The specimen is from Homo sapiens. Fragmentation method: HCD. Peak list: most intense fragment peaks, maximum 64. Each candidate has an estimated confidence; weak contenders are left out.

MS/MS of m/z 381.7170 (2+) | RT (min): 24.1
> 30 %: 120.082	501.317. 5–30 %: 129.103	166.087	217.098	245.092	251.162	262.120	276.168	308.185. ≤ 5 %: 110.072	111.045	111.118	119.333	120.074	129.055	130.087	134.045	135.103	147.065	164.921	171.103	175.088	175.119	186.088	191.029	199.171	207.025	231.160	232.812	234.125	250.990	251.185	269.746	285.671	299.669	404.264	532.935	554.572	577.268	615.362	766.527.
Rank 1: FNPKTR, 0.98
Mods: none
Precursor mass error: +1.3 ppm
Share of listed intensity explained: 69%
What each peak is:
175.119: y1+
276.168: y2+
404.264: y3+
501.317: y4+
251.162: y4++
615.362: y5+
308.185: y5++
262.120: b2+
299.669: y5-NH3++
245.092: b2-NH3+
234.125: a2+
120.082: immonium F